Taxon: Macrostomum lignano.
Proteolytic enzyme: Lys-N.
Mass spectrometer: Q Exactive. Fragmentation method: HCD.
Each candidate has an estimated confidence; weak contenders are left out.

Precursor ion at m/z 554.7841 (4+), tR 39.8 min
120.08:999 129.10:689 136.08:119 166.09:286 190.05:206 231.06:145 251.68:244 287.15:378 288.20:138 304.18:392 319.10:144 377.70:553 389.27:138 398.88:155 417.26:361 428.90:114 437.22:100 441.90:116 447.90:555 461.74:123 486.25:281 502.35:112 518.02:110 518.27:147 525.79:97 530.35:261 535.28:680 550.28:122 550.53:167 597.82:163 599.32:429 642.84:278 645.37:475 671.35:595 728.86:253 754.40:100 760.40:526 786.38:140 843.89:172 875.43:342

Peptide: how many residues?
Its length is 18 residues.

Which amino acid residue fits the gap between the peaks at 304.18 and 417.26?
The two peaks differ by 113.08; this matches leucine or isoleucine (L/I), residue mass 113.08.

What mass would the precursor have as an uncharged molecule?
Taking the proton mass 1.00728 off the m/z and then multiplying by 4 gives 2215.107 Da.

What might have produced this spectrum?
FRIIDDDGSKSLDRREFF (99%)

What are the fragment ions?
120.08  immonium F
166.09  y1
231.06  int(DD)
287.15  b2-NH3
304.18  b2
377.70  y5++
389.27  a3
417.26  b3
428.90  y10+++
447.90  y11+++
486.25  y12+++
502.35  a4
518.02  y17++++
518.27  y17++++ iso1
530.35  b4
535.28  y8++
550.28  p-H2O++++
550.53  p-NH3++++
599.32  y9++
642.84  y10++
645.37  b5
671.35  y11++
728.86  y12++
754.40  y5
760.40  b6
786.38  y13++
843.89  y14++
875.43  b7